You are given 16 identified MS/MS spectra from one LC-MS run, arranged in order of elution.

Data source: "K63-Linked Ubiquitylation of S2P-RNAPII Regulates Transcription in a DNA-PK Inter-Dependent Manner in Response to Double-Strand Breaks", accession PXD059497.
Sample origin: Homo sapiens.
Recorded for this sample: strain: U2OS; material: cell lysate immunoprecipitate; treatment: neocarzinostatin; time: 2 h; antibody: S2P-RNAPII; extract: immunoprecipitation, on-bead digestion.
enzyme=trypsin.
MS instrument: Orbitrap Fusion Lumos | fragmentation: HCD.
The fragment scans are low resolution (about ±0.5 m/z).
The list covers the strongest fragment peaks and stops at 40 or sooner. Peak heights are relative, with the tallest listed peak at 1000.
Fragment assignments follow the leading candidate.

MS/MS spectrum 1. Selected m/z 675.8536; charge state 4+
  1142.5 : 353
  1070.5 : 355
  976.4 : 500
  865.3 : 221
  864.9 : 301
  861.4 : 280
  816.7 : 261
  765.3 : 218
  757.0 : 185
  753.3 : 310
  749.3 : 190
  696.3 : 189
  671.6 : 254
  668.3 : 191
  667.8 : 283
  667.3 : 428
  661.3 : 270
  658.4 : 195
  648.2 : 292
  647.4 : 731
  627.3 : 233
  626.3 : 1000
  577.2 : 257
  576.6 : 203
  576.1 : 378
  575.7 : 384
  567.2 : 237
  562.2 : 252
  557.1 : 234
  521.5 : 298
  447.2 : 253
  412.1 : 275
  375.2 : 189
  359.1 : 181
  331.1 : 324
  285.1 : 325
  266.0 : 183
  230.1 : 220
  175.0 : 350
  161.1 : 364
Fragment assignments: 161.1 a2, 175.0 y1, 285.1 y5^2+, 375.2 y3, 562.2 b6, 626.3 y6, 627.3 y6 13C, 671.6 p-18^4+, 765.3 y15^2+, 864.9 y17^2+, 1070.5 b11, 1142.5 y11
Proposed peptides: {"TSSGTKPSVKPTSATKSDSNLGGHSIR": "probable, 90%"}

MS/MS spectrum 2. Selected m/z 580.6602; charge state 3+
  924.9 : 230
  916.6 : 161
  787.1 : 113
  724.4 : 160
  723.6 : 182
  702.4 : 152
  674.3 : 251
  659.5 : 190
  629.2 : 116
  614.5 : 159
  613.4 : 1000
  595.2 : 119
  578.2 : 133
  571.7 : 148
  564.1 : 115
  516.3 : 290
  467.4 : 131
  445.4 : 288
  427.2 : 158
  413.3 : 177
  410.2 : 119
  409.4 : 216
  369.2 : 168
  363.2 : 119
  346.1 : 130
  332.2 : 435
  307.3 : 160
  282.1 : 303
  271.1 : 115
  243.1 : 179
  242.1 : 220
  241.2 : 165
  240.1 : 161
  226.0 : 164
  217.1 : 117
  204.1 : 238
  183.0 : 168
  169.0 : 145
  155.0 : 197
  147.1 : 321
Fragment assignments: 147.1 y1, 204.1 y2, 307.3 b6^2+ or y6^2+, 332.2 y3, 445.4 y4, 516.3 y5, 564.1 b10^2+ or y10^2+, 613.4 y6 or b6, 724.4 b7-18 or y7-17
Proposed peptides: {"INKAVSEEQQPALKGK": "confident, 99%"}

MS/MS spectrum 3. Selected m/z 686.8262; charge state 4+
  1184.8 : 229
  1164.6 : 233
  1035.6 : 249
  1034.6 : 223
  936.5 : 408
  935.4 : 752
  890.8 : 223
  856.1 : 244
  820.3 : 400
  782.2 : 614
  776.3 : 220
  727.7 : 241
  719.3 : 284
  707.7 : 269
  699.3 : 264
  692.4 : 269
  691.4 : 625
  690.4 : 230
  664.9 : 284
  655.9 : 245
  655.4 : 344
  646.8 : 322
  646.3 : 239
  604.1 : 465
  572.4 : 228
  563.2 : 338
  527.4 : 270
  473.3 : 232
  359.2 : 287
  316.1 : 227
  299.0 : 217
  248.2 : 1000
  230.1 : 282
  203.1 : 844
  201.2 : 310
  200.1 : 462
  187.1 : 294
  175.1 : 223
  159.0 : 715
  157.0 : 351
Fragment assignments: 159.0 immonium W, 175.1 a2, 203.1 b2, 230.1 y2-18, 248.2 y2, 359.2 y3-18, 473.3 b5, 563.2 y4, 572.4 b6, 604.1 b17^3+, 646.8 y11^2+, 691.4 y6, 692.4 y6 13C, 699.3 b13^2+, 727.7 b14^2+, 820.3 y7, 856.1 b16^2+, 935.4 y8, 936.5 y8 13C, 1034.6 y9, 1184.8 b22^2+
Proposed peptides: {"SDAKAVQNSSRHDGKEVDEGAWETK": "confident, 99%"}

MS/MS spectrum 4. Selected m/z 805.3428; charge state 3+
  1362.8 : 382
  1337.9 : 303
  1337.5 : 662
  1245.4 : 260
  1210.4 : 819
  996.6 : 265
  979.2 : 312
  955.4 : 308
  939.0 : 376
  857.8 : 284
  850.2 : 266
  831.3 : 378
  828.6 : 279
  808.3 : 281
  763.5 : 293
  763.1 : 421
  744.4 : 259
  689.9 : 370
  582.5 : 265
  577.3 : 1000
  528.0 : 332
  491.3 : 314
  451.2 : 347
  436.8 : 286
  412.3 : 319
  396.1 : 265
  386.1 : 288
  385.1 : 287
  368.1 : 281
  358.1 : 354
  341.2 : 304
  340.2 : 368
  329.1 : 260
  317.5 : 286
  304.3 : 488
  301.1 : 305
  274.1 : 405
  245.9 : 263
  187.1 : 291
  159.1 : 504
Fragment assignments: 159.1 immonium W, 187.1 b2, 245.9 y4^2+, 274.1 b3, 304.3 y2, 396.1 b8^2+, 577.3 y5, 763.1 y6, 831.3 b9-17, 850.2 y7, 1337.5 y12
Proposed peptides: {"ADSC[Carbamidomethyl]SQAAGTKGAEETSWSGEER": "probable, 90%"}

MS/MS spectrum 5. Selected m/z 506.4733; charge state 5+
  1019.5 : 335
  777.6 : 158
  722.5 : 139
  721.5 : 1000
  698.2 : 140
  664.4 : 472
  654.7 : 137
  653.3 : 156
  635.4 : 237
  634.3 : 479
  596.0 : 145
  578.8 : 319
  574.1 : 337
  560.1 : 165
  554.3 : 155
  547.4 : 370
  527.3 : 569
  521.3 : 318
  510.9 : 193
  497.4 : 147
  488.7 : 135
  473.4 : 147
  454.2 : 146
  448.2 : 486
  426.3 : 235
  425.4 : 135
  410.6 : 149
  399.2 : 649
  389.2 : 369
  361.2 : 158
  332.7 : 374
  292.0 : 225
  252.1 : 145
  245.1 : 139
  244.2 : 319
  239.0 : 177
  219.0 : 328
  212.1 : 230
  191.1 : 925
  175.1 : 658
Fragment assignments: 175.1 y1, 191.1 a2, 219.0 b2, 332.7 y5^2+, 399.2 y3, 527.3 y4, 654.7 y16^3+, 664.4 y5, 777.6 y6, 1019.5 y8
Proposed peptides: {"FAPNHTKELEDKVIELHKSHR": "confident, 99%"}

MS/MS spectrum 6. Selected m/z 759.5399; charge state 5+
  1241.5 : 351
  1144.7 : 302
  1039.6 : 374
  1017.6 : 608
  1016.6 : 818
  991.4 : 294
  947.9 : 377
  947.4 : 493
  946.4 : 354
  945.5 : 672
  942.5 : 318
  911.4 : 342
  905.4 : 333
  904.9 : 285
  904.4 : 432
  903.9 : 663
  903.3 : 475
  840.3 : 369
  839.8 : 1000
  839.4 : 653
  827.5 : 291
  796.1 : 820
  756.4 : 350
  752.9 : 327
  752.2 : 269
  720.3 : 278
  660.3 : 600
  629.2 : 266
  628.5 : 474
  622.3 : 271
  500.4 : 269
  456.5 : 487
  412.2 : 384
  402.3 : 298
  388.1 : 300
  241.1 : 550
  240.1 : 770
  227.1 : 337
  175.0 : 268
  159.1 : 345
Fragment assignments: 159.1 immonium W, 240.1 b2-18, 388.1 b6^2+, 402.3 y3, 660.3 y5, 752.2 y12^2+, 796.1 y13^2+, 827.5 y22^3+, 839.4 y14^2+, 903.3 b7, 903.9 y15^2+, 945.5 y7, 946.4 y7 13C, 947.4 y16^2+, 991.4 y17^2+, 1016.6 y8, 1017.6 y8 13C, 1144.7 y9
Proposed peptides: {"EKEEEEEPEGKPSDAESSESSDDEKAWVEEVRK": "probable, 90%"}

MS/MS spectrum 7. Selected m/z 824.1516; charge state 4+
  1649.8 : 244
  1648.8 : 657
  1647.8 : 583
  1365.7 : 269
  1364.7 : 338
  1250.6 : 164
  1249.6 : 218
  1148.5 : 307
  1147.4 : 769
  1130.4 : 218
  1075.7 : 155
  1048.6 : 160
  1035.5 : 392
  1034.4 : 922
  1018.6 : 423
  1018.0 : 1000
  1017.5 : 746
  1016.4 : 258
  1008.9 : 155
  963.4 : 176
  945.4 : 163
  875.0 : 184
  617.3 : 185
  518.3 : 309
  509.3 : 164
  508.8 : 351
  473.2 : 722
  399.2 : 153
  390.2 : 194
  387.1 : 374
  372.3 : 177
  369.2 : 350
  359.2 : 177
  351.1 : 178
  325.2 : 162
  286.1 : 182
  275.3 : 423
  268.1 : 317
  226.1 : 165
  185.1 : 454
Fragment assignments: 226.1 b2-17, 275.3 y2, 286.1 b6-18^2+, 359.2 y6^2+, 390.2 y3, 518.3 y4, 617.3 y5, 875.0 y16^2+, 945.4 b10-18, 963.4 b10, 1008.9 y19-17^2+ or y19-18^2+, 1016.4 b11-18, 1017.5 y19^2+, 1034.4 b11, 1035.5 b11 13C, 1130.4 y21^2+ or b12-17, 1147.4 b12, 1148.5 b12 13C, 1249.6 y11, 1250.6 y11 13C, 1364.7 y12, 1365.7 y12 13C, 1647.8 y15, 1648.8 y15 13C
Proposed peptides: {"NKDSGSDTASAIIPSTTPSVDSDDESVVKDKK": "probable, 90%"}

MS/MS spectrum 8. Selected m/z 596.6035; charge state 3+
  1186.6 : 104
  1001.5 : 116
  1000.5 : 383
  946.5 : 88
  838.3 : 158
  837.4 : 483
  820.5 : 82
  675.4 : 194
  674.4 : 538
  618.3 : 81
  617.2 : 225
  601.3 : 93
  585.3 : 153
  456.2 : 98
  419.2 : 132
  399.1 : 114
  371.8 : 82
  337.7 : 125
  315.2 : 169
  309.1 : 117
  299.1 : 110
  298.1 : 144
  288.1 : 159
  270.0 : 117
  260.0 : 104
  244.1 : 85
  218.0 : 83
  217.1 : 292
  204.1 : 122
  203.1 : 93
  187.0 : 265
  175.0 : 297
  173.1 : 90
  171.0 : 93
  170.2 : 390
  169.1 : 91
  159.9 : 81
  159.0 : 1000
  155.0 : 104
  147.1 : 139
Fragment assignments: 159.0 immonium W, 175.0 y1, 298.1 b2-17, 309.1 y5^2+, 315.2 b2, 337.7 y6^2+, 419.2 y7^2+, 617.2 y5, 618.3 y5 13C, 674.4 y6, 675.4 y6 13C, 837.4 y7, 838.3 y7 13C, 1000.5 y8, 1001.5 y8 13C, 1186.6 y9
Proposed peptides: {"WQGETWYYGPC[Carbamidomethyl]GKR": "confident, 99%"}

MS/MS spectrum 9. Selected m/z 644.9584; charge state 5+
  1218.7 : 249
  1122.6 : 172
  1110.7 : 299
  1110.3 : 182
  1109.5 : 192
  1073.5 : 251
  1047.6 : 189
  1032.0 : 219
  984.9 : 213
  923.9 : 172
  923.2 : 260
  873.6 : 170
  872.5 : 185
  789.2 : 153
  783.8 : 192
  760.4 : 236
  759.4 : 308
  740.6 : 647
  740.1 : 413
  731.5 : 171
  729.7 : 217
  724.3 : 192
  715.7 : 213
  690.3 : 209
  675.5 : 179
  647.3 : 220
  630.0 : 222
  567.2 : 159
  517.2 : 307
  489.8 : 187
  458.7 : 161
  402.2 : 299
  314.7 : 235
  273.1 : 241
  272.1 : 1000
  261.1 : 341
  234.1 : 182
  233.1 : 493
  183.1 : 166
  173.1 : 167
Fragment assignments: 233.1 a2, 261.1 b2, 402.2 y3, 489.8 b8^2+, 517.2 y4, 715.7 y19^3+ or b13-18^2+, 724.3 b13^2+, 740.1 b20^3+, 759.4 y6, 783.8 b21^3+, 872.5 y7, 923.2 y16^2+, 1109.5 b20^2+, 1122.6 y20^2+
Proposed peptides: {"FLLNKKPHVVTVAGENRDAQMLIEDVKR": "probable, 90%"}

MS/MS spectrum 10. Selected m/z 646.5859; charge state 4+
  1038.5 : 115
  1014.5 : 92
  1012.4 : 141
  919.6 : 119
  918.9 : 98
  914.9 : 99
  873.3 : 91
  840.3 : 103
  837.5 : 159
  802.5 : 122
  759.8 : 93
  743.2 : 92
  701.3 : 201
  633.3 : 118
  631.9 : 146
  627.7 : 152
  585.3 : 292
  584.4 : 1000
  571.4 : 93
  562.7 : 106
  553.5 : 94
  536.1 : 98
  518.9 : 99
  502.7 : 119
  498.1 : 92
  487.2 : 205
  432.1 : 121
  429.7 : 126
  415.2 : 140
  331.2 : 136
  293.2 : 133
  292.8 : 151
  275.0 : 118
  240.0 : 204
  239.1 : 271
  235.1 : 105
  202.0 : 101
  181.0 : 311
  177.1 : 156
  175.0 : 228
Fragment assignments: 175.0 y1, 239.1 b4^2+, 275.0 b2-17, 292.8 y5^2+, 487.2 y4, 571.4 y10^2+, 584.4 y5, 585.3 y5 13C, 627.7 y11^2+, 701.3 y12^2+, 840.3 y7, 1012.4 y9
Proposed peptides: {"YQKGFSDKLDFLEGDQKPLAQR": "probable, 90%"}

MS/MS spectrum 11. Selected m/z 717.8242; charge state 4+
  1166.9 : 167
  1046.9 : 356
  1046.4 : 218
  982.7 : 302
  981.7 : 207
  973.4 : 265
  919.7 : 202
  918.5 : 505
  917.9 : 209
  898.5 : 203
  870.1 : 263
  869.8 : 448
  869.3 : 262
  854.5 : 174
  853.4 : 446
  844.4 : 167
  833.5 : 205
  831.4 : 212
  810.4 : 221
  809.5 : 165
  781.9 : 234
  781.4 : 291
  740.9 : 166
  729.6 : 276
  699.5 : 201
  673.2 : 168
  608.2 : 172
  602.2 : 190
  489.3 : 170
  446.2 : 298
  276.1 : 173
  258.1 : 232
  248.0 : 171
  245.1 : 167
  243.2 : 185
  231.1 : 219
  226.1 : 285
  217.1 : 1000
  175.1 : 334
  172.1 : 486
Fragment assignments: 175.1 y1, 217.1 a2, 245.1 b2, 673.2 y10^2+, 740.9 y17^3+, 844.4 y13-18^2+, 853.4 y13^2+, 898.5 y6-17, 917.9 y14^2+, 981.7 y15^2+, 1046.9 y16^2+
Proposed peptides: {"MIQFEKEQESC[Carbamidomethyl]NMANIREYYER": "probable, 90%"}

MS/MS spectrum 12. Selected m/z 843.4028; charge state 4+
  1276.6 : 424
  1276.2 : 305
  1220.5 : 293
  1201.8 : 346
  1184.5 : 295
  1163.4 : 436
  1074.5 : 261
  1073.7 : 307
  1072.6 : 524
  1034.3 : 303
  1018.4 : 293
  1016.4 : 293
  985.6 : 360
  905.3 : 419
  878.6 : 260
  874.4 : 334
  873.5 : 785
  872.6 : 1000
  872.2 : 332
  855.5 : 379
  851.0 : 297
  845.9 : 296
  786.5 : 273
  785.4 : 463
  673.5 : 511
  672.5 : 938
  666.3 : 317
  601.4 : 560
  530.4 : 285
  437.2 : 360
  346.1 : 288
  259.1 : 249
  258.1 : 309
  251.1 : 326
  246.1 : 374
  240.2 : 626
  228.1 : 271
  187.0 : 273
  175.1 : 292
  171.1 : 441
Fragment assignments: 171.1 b2, 175.1 y1, 240.2 b3-18, 258.1 b3, 530.4 y4, 601.4 y5, 672.5 y6, 673.5 y6 13C, 785.4 y7, 786.5 y7 13C, 851.0 y22^3+, 872.6 y8, 985.6 y9, 1072.6 y10, 1073.7 y10 13C, 1184.5 b21-18^2+, 1201.8 y11
Proposed peptides: {"GLSASYLEPDRYDEEEEGEESISLAAIKNR": "probable, 90%"}

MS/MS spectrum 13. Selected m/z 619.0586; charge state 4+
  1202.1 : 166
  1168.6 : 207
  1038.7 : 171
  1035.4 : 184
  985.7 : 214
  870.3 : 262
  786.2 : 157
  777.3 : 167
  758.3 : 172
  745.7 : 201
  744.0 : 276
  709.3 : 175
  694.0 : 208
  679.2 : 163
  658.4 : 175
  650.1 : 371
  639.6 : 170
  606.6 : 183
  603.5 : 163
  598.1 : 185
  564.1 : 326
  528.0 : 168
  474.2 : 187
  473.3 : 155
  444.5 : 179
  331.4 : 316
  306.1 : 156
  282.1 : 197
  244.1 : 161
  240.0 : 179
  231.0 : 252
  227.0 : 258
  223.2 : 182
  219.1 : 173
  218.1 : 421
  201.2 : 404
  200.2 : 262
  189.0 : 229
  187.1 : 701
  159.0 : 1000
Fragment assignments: 159.0 a2, 187.1 b2, 200.2 y2-18, 201.2 y2-17, 218.1 y2, 331.4 y3, 444.5 y4, 650.1 y11^2+, 658.4 b6, 744.0 y13^2+, 1038.7 y9
Proposed peptides: {"SVLDQDDVDTSMEESLKHLIAK": "probable, 90%"}

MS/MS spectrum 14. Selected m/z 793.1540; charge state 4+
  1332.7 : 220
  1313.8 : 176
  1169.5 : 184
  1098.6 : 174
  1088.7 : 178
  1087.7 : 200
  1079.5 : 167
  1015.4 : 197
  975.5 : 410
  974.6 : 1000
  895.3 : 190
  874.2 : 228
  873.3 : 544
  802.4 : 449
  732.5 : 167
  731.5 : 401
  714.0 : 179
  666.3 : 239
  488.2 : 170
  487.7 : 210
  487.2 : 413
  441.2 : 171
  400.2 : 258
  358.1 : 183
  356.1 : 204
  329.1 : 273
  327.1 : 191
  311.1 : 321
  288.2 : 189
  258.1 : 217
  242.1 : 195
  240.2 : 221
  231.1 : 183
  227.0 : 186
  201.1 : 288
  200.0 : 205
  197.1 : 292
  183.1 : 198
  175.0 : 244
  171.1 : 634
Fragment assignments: 171.1 b2, 175.0 y1, 288.2 y2, 400.2 a4 or b8^2+, 487.2 y4, 666.3 b7-18 or y12^2+, 731.5 y6, 732.5 y6 13C, 802.4 y7, 873.3 y8, 874.2 y8 13C, 974.6 y9, 975.5 y9 13C, 1087.7 y10, 1098.6 b20^2+, 1313.8 y12-18
Proposed peptides: {"VAEQAANDLRAQVTELEDELTAAEDAKLR": "probable, 90%"}

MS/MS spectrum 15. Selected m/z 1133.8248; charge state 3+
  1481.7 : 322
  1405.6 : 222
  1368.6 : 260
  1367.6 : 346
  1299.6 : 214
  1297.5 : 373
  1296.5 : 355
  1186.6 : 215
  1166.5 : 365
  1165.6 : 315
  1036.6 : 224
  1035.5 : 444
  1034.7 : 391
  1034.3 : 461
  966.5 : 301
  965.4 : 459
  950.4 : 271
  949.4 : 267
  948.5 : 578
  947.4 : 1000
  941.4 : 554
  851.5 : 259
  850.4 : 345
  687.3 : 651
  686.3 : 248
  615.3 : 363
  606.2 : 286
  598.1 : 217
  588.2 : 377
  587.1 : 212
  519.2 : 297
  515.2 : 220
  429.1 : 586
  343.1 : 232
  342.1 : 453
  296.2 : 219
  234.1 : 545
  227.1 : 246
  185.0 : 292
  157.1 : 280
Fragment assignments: 234.1 y2, 519.2 y4, 588.2 b5, 606.2 y5, 687.3 b6, 850.4 y7 or b7, 947.4 y8, 948.5 y8 13C, 965.4 b8, 966.5 b8 13C, 1034.3 y9, 1165.6 y10, 1296.5 y11, 1367.6 y12, 1368.6 y12 13C
Proposed peptides: {"GNREMVYDC[Carbamidomethyl]TSSSFDGIIAMMSPEDSWVSK": "probable, 90%"}

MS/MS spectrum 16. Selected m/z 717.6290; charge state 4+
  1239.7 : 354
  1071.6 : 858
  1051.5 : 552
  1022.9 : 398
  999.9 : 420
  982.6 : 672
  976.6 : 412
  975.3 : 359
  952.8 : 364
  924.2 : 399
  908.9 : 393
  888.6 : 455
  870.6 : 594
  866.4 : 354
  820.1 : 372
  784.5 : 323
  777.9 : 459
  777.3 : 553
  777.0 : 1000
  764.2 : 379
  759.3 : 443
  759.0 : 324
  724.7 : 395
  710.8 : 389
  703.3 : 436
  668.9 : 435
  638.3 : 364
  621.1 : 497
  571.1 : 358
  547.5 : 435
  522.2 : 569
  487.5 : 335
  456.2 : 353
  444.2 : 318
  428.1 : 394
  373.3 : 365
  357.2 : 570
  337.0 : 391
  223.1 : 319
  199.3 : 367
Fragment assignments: 199.3 b2, 357.2 y3 or b4, 777.0 b14^2+, 999.9 y18^2+, 1071.6 y10, 1239.7 b11
Proposed peptides: {"TPASQDRILQEAQNLMALTNVDTPLK": "probable, 90%"}